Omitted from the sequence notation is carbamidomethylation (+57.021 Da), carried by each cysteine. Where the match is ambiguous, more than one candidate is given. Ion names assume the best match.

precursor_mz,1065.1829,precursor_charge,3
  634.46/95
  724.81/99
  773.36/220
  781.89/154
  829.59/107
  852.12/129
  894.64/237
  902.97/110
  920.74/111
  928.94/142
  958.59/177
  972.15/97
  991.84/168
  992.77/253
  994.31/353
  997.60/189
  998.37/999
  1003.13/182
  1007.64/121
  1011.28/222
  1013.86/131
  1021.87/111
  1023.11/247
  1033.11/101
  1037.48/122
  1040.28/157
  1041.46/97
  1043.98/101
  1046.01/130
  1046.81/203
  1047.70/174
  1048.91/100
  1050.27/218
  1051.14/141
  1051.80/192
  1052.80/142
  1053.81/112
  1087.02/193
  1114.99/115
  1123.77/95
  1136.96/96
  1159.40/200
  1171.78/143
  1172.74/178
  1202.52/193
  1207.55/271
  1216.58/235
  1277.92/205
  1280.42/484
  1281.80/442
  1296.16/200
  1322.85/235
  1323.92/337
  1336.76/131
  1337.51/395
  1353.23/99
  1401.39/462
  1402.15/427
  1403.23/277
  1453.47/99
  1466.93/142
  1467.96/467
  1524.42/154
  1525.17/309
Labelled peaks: 634.46 (y5), 829.59 (b14 2+), 902.97 (y17 2+), 958.59 (b16 2+ or y18-H2O 2+), 994.31 (b17 2+), 1011.28 (y19 2+), 1136.96 (b21 2+), 1280.42 (b24 2+), 1336.76 (b25 2+), 1401.39 (b26 2+), 1466.93 (b27 2+)
Candidates, best first: {"SDLSRELEEISERLEEAGGATSAQIEMNK isolated at M+1": 0.80, "none of these": 0.20}

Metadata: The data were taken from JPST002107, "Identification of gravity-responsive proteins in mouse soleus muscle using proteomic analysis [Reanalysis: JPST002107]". Material from Mus musculus was analysed. Proteolytic enzyme: trypsin. How were the spectra acquired? On LTQ Orbitrap Elite, using CID. Fragment masses are of low resolution, good to about 0.5 m/z.